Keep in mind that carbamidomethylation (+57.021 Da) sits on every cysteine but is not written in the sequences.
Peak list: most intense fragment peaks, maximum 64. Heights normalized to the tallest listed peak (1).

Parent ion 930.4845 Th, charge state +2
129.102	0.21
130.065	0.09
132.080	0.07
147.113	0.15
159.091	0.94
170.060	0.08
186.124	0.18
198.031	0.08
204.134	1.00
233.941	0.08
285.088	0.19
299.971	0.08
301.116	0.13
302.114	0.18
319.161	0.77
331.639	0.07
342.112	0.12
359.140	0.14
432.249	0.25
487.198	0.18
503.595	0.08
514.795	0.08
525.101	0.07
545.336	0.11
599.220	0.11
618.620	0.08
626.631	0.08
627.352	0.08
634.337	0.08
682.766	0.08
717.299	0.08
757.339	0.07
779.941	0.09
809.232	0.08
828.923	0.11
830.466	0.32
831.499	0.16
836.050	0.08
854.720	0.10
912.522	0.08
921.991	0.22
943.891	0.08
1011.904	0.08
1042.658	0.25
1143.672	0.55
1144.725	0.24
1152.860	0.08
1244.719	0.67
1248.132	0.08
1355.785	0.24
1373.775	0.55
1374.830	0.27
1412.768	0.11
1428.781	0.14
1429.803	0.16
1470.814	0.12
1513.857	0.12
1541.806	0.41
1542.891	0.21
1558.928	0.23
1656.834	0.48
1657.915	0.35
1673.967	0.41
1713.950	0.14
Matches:
  WDGQETTLVRELIDGK 0.90
Calculated monoisotopic mass: 1858.9425 Da
Intensity explained: 60%
Backbone bonds with an ion: 11 of 15
Observed mass: 1858.954 Da
Peak identities:
129.102	0.21 <y1-H2O>
130.065	0.09 <?>
132.080	0.07 <?>
147.113	0.15 <y1>
159.091	0.94 <imm(W)>
170.060	0.08 <?>
186.124	0.18 <y2-H2O>
198.031	0.08 <?>
204.134	1.00 <y2>
233.941	0.08 <?>
285.088	0.19 <?>
299.971	0.08 <?>
301.116	0.13 <internal DGQ>
302.114	0.18 <b2>
319.161	0.77 <y3>
331.639	0.07 <?>
342.112	0.12 <?>
359.140	0.14 <b3>
432.249	0.25 <y4>
487.198	0.18 <b4>
503.595	0.08 <?>
514.795	0.08 <?>
525.101	0.07 <?>
545.336	0.11 <y5>
599.220	0.11 <b5-NH3>
618.620	0.08 <?>
626.631	0.08 <?>
627.352	0.08 <?>
634.337	0.08 <?>
682.766	0.08 <?>
717.299	0.08 <b6>
757.339	0.07 <?>
779.941	0.09 <y14 2+>
809.232	0.08 <?>
828.923	0.11 <b14 2+>
830.466	0.32 <y7>
831.499	0.16 <?>
836.050	0.08 <?>
854.720	0.10 <?>
912.522	0.08 <y8-NH3>
921.991	0.22 <?>
943.891	0.08 <?>
1011.904	0.08 <?>
1042.658	0.25 <?>
1143.672	0.55 <y10>
1144.725	0.24 <?>
1152.860	0.08 <?>
1244.719	0.67 <y11>
1248.132	0.08 <?>
1355.785	0.24 <y12-H2O>
1373.775	0.55 <y12>
1374.830	0.27 <?>
1412.768	0.11 <?>
1428.781	0.14 <?>
1429.803	0.16 <?>
1470.814	0.12 <?>
1513.857	0.12 <?>
1541.806	0.41 <b13>
1542.891	0.21 <?>
1558.928	0.23 <?>
1656.834	0.48 <b14>
1657.915	0.35 <?>
1673.967	0.41 <?>
1713.950	0.14 <?>

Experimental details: The sample derives from Homo sapiens. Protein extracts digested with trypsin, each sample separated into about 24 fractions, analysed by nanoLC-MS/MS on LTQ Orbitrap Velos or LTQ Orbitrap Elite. Enzymatic digestion was performed using trypsin. How were the ions fragmented? By HCD.